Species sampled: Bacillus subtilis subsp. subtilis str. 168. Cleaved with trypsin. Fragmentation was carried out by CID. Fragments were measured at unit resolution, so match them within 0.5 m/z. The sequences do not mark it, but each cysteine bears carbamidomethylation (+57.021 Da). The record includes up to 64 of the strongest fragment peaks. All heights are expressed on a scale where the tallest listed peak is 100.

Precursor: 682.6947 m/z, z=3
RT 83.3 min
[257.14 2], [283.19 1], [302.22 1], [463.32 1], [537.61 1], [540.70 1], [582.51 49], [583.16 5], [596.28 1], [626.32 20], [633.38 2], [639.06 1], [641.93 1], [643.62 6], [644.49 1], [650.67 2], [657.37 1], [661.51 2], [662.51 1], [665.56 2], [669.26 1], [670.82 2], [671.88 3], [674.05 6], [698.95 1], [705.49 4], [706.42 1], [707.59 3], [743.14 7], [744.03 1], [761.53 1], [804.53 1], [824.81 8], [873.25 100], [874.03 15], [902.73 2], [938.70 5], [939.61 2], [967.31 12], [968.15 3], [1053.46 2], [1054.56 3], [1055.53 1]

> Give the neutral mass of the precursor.
Result 2045.062 Da; calc: (m/z − 1.00728) × 3.

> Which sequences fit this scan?
IGMPYAQPDRIVIETTNK
Chance of being right: 0.99

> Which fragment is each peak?
582.51 y15^3, 626.32 y16^3, 633.38 b6, 643.62 y11^2, 705.49 y6, 706.42 y6 isotope, 707.59 y12^2, 743.14 y13^2, 824.81 y14^2, 873.25 y15^2, 938.70 y16^2, 967.31 y17^2

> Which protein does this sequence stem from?
Sublancin immunity protein SunI (sunI, O31989), residues 67 to 84.

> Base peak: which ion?
The identity of the m/z 873.25 peak is y15^2: the last 15 residues (PYAQPDRIVIETTNK), charge 2+.

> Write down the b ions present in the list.
b6.